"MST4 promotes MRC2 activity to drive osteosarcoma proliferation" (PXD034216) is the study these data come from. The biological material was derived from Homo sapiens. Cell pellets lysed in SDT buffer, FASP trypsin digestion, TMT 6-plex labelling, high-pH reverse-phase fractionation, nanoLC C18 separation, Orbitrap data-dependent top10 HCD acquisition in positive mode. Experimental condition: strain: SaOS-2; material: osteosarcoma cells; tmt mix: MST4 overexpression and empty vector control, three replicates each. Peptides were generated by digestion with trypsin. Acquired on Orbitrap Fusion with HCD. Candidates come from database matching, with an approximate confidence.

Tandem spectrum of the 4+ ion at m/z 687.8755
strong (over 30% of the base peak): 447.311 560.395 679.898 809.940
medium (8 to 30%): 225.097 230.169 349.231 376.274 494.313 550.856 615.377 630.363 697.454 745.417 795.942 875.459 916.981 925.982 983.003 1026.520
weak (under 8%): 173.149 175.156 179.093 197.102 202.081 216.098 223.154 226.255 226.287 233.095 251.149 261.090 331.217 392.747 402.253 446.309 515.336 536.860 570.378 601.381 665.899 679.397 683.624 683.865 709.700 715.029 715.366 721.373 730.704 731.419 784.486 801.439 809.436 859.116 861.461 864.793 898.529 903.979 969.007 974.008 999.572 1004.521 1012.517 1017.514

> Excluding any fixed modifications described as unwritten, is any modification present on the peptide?
The answer is yes: a TMT 6/10/11-plex tag on the N-terminus, a TMT 6/10/11-plex tag on K5 and a TMT 6/10/11-plex tag on K18.

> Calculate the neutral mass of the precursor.
2747.473 Da, from (m/z − 1.00728) × 4.

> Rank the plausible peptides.
(+229.16)-TALDK(+229.16)IEEMEMTNSHLAK(+229.16) 99%

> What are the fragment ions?
y1	376.27
y2	447.31
y3	560.40
y4	697.45
y4++	349.23
y5	784.49
y5++	392.75
y6	898.53
y7	999.57
b1	331.22
b2	402.25
b3	515.34
b4	630.36
b5++	494.31
b6++	550.86
b7++	615.38
b8++	679.90
b9++	745.42
b10++	809.94
b11++	875.46
b12++	925.98
b13++	983.00
b14++	1026.52
b12-H2O++	916.98
b14-H2O++	1017.51
precursor-NH3++++	683.62
SH-CO internal	197.10
NS internal	202.08
TN internal	216.10
HL-CO internal	223.15
SH internal	225.10
MT internal	233.10
HL internal	251.15
EM internal	261.09
tag ion	230.17

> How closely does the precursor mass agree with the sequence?
Error -2.8 ppm vs. calculated m/z 687.8774.

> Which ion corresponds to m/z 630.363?
What appears at m/z 630.363 is b4, namely the first 4 residues (TALD), charge 1+.

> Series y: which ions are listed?
y1, y2, y3, y4, y5, y6 and y7.

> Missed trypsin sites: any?
Uncut after K5; total 1.